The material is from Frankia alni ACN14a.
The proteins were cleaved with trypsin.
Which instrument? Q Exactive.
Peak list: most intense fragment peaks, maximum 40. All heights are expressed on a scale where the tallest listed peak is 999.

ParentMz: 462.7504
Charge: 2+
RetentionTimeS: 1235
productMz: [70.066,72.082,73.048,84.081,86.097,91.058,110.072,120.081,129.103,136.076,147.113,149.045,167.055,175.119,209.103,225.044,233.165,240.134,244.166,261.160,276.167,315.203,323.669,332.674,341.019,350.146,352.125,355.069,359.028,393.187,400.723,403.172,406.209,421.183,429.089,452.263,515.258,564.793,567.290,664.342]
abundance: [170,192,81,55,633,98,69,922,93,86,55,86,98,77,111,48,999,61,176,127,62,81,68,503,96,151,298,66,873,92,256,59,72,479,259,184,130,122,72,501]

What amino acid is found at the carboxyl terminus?
Lysine (K).

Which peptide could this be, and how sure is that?
1. LFPDHAPK (0.99)

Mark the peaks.
- y1, 147.113
- y2, 244.166
- y3, 315.203
- y4, 452.263
- y5, 567.290
- y6, 664.342
- y6²⁺, 332.674
- y7²⁺, 406.209
- b2, 261.160
- y1-H2O, 129.103
- y6-H2O²⁺, 323.669
- a2, 233.165
- int HA, 209.103
- int PDH, 350.146
- int PDHA, 421.183
- imm. P, 70.066
- imm. K-NH3, 84.081
- imm. L/I, 86.097
- imm. H, 110.072
- imm. F, 120.081

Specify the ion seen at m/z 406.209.
The identity of the m/z 406.209 peak is y7²⁺: the last 7 residues (FPDHAPK), charge 2+.

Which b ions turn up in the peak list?
b2.